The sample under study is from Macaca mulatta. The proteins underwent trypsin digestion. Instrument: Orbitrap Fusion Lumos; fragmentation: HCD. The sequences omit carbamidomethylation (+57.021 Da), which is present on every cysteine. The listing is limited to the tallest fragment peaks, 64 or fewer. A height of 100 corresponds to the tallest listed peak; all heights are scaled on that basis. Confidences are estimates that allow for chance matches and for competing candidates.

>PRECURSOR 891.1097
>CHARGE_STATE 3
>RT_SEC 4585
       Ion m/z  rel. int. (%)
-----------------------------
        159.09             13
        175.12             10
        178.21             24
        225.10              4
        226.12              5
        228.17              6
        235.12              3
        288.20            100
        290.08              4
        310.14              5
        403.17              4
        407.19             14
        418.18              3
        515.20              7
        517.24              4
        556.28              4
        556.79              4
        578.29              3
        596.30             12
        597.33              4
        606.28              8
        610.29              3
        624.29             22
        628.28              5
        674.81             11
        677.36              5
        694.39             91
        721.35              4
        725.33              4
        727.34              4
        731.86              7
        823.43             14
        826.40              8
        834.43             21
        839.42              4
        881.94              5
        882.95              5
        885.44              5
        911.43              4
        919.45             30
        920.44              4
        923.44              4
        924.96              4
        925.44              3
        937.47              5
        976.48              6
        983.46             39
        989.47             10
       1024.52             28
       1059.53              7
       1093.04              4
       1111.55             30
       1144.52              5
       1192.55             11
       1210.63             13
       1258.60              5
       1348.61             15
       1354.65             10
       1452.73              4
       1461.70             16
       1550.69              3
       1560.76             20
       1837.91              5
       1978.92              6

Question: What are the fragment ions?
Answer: 175.12 y1; 288.20 y2; 597.33 y5; 694.39 y6; 823.43 y7; 983.46 y8; 1111.55 y9; 556.28 y9^2; 1210.63 y10; 1452.73 y12; 1837.91 y15; 919.45 y15^2; 1024.52 y17^2; 1093.04 y18^2; 624.29 b6; 721.35 b7; 834.43 b8; 1059.53 b10; 610.29 b11^2; 1348.61 b12; 674.81 b12^2; 1461.70 b13; 1560.76 b14; 924.96 b16^2; 989.47 b17^2; 1192.55 b21^2; 677.36 y6-17; 606.28 b6-18; 596.30 a6; 885.44 precursor-17^3; 225.10 int(SH); 226.12 int(PQ); 228.17 int(VK); 235.12 int(HP); 290.08 int(CE); 310.14 int(PPD); 403.17 int(CEI); 407.19 int(PPPD); 418.18 int(KCE); 628.28 int(PQCEI); 725.33 int(PLPQCE); 727.34 int(PQCEIV); 159.09 Imm-W; 556.79 y9^2 13C

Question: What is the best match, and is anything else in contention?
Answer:
#1 GVGWSHPLPQCEIVKCEPPPDIR | 99%